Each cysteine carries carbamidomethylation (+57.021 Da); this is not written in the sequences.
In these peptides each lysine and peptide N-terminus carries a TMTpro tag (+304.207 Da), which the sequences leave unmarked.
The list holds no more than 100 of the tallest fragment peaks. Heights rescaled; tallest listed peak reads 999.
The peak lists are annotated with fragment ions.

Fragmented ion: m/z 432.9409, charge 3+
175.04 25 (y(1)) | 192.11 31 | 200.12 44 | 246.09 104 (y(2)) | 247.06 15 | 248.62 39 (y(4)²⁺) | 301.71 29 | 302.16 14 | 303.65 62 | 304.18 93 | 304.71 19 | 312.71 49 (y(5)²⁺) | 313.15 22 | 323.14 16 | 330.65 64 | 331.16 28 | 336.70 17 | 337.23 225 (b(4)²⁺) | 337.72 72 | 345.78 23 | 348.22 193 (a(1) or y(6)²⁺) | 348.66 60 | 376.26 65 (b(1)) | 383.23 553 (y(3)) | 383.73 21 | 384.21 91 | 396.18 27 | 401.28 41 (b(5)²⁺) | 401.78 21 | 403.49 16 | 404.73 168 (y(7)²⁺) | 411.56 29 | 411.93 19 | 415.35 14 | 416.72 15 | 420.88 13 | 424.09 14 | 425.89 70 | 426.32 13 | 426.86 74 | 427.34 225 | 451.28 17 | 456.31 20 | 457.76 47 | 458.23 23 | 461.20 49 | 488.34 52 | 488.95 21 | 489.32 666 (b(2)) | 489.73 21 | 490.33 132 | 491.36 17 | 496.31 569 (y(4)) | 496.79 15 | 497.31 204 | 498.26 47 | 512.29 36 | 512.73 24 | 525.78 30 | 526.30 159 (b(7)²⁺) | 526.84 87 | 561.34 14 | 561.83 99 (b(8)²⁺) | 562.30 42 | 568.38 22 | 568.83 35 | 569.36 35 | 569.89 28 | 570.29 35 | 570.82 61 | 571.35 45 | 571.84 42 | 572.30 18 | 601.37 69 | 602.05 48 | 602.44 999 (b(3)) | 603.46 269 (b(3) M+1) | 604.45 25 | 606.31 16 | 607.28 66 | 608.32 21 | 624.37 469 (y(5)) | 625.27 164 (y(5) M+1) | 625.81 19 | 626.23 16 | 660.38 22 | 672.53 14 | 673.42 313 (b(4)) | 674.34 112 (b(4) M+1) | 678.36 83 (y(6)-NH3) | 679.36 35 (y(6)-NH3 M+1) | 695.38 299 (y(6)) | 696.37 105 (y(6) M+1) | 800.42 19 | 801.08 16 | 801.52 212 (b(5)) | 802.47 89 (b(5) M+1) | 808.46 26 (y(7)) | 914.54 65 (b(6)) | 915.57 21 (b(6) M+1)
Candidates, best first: {"ALLAQLHAR": "99%"}
Mods: only the fixed ones; Elemental formula: C52[13C]7H102N16[15N]2O14; Theoretical neutral mass: 1295.7998 Da; Mass error: +0.8 ppm; Intensity explained: 69%; Bond coverage: 8 of 8; Protein match: Lactosylceramide 4-alpha-galactosyltransferase (A4GALT, G7N441); Protein's organism: Macaca mulatta; Measured neutral mass: 1295.801 Da

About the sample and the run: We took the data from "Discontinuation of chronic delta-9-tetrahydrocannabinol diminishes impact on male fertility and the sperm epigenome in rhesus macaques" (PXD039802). Taxon: Macaca mulatta. Sample details: run type: fraction series; material: seminal fluid; mixed conditions: pre-THC, moderate THC, heavy THC and post-discontinuation samples plus pooled reference. Digestion protease: trypsin. The instrument was Orbitrap Fusion. Fragment masses are of low resolution, good to about 0.5 m/z.